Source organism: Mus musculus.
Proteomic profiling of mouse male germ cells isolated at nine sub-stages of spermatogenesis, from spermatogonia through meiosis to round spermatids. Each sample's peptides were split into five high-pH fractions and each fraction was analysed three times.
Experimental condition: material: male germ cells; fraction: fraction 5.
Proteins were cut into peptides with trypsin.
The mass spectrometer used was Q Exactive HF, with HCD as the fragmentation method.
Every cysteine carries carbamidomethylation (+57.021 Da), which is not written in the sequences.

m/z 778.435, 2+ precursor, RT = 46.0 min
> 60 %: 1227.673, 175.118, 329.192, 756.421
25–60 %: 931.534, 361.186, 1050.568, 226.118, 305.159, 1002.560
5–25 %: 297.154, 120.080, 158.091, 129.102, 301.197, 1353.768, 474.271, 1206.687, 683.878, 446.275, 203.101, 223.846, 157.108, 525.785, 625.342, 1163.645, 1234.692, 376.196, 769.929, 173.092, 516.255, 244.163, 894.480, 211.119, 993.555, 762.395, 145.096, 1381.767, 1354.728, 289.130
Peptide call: TARPQAPATVGLAFR
Confidence: near certain, 99%
Modified residues: none | Elemental formula: C69H114N22O19 | Taxon: Mus musculus | Measured neutral mass: 1554.855 Da | Peptide ends: one end was not made by the enzyme | Residues the ladder does not order: T1-A2, P4-Q5, P7-T9
Explained peaks: 175.118 is y1 | 931.534 is y9 | 1002.560 is y10 | 1227.673 is y12 | 173.092 is b2 | 329.192 is b3 | 625.342 is b6 | 894.480 is b9 | 993.555 is b10 | 1050.568 is b11 | 525.785 is b11++ | 1163.645 is b12 | 1234.692 is b13 | 1381.767 is b14 | 157.108 is y1-H2O | 158.091 is y1-NH3 | 305.159 is y2-NH3 | 376.196 is y3-NH3 | 683.878 is y13-NH3++ | 145.096 is a2 | 301.197 is a3 | 1206.687 is a13 | 1353.768 is a14 | 769.929 is prec-NH3++ | 226.118 is PQ internal | 297.154 is PQA internal | 120.080 is immonium F